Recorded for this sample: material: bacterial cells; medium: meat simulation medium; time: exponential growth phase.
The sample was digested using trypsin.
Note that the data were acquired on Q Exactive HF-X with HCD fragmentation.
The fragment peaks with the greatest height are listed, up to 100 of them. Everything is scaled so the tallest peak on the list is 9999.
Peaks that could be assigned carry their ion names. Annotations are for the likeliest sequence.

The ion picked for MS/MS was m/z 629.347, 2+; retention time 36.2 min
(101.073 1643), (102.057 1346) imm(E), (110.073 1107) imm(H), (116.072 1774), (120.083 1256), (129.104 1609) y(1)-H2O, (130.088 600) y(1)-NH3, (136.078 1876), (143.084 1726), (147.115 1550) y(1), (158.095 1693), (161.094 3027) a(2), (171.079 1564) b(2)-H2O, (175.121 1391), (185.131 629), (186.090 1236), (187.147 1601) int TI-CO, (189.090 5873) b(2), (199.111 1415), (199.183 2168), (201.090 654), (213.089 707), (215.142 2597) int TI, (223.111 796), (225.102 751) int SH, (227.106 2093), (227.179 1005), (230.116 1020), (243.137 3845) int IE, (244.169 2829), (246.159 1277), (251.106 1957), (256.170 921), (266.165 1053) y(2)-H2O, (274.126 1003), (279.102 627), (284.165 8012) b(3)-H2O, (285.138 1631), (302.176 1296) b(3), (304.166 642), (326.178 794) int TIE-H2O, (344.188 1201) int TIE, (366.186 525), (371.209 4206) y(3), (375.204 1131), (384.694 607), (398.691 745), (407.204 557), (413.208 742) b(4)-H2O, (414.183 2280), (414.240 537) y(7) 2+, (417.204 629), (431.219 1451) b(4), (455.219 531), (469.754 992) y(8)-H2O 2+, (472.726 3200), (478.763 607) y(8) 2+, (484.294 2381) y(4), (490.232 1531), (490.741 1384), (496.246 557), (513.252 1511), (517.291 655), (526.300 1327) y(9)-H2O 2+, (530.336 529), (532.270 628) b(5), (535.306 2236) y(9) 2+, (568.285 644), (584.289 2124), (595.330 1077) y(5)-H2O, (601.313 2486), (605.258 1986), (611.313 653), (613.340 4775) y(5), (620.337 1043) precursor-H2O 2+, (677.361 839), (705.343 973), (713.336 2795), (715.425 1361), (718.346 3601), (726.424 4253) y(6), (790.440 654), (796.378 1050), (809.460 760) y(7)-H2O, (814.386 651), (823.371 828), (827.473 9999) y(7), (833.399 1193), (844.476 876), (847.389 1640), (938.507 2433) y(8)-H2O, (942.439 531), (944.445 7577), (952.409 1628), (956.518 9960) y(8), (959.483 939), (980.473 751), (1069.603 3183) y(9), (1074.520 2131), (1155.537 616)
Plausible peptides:
#1 STIETIEISHK	99%
Modified residues: none; Measured neutral mass: 1256.679 Da
Likely interfering peptide: FHEVAETQPELDDEAR/3 at m/z 629.30, with y(1) 175.121, y(2) 246.159, b(2) 285.138, y(3) 375.204, b(3) 414.183, y(4) 490.232, b(4) 513.252, b(5) 584.289, y(5) 605.258, b(6) 713.336, y(6) 718.346, b(7) 814.386, y(7) 847.389, b(8) 942.439, y(8) 944.445